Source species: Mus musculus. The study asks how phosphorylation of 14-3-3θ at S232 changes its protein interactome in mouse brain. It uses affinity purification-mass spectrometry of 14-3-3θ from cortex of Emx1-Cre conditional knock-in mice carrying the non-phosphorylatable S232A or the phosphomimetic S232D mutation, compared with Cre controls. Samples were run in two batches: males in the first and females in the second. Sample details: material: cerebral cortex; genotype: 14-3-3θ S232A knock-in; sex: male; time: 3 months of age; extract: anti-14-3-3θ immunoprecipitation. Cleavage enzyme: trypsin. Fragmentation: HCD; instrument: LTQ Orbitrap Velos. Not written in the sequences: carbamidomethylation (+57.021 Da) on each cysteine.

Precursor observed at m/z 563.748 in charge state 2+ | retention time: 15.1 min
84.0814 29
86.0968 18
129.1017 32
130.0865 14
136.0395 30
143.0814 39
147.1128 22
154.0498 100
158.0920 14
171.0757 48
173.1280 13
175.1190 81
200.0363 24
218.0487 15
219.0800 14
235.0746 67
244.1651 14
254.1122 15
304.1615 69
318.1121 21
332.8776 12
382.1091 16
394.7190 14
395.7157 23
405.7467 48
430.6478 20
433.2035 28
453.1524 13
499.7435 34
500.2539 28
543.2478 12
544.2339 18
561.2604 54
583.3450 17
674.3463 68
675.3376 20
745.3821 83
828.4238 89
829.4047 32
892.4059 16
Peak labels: 828.4238 (y7-CH4SO), 745.3821 (y6), 175.1190 (y1), 304.1615 (y2), 674.3463 (y5), 235.0746 (b2), 561.2604 (y4), 171.0757 (b2-CH4SO), 433.2035 (y3), 318.1121 (b3-CH4SO), 544.2339 (y4-NH3), 86.0968 (imm(L/I)), 382.1091 (b3), 219.0800 (int. M[+15.9949]A), 158.0920 (y1-NH3), 543.2478 (y4-H2O)
Proposed sequence: SM[+15.9949]M[+15.9949]ALQEER (prob. 0.99)
Formula: C43H75N13O18S2
Monoisotopic mass: 1125.4794 Da
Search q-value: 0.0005
Precursor neutral mass: 1125.481 Da